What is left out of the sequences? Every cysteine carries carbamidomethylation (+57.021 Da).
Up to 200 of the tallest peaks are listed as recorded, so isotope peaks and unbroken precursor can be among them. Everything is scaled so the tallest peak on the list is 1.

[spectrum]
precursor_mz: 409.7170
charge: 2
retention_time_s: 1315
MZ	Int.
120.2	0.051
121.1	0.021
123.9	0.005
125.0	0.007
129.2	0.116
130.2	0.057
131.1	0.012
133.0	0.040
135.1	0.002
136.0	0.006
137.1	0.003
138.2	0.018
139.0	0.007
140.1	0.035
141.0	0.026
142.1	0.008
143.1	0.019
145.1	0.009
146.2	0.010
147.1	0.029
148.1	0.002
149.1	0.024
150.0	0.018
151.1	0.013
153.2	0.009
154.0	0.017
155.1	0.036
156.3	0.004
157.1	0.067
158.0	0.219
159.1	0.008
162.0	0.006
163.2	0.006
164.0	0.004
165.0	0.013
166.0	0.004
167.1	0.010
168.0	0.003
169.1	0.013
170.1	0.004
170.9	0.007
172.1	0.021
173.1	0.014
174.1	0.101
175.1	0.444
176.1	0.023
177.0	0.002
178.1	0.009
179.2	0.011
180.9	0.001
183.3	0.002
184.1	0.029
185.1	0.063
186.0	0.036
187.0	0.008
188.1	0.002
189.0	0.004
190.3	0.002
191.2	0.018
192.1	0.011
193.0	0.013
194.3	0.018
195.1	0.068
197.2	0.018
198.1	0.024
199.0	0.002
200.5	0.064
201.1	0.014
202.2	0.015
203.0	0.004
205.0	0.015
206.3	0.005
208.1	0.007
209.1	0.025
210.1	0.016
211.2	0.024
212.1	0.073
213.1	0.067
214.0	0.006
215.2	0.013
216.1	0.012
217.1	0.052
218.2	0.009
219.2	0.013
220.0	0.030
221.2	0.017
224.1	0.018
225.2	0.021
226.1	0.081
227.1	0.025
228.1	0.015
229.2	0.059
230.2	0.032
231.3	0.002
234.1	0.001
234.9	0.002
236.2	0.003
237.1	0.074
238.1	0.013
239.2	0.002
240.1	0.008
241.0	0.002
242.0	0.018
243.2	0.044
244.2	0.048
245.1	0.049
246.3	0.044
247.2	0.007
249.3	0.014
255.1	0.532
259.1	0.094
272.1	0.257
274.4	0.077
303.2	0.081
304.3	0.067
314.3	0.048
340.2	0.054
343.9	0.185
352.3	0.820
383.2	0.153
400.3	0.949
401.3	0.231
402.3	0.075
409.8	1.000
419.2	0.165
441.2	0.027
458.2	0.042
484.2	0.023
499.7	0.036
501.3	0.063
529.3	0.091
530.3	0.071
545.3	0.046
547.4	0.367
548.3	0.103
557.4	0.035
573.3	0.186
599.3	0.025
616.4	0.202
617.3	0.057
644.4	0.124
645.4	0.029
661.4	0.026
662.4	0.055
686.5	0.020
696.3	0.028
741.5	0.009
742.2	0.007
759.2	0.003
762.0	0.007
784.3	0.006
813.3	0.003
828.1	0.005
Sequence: DRFPGAR
Probability correct: 0.99
Modifications: none
Monoisotopic mass: 817.4195 Da
Share of listed intensity explained: 53%
Bond coverage: 6 of 6
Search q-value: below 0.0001
Protein: HAD-superfamily hydrolase, subfamily IIA (MSMEI_0846, I7G2K2)
Position in protein: 81-87
Protein's organism: Mycolicibacterium smegmatis
Observed mass: 817.419 Da
Order taken from the database: none
Peak identities:
  120.2 immonium F
  157.1 y1-18
  175.1 y1
  244.2 a2
  255.1 b2-17
  272.1 b2
  274.4 y5^2+
  303.2 y3
  352.3 y6^2+
  383.2 y4-17
  400.3 y4
  401.3 y4 isotope
  419.2 b3
  529.3 y5-18
  545.3 a5
  547.4 y5
  548.3 y5 isotope
  573.3 b5
  616.4 a6
  644.4 b6
  645.4 b6 isotope

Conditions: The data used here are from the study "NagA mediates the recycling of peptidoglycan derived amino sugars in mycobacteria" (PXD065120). Sample origin: Mycolicibacterium smegmatis. The sample: material: whole cells; medium: Middlebrook 7H9; time: mid-exponential phase (OD600 0.8); genotype: wild type. The protease here was trypsin. Acquisition was done on Orbitrap Fusion. Low-resolution MS/MS; allow 0.5 m/z on fragment masses.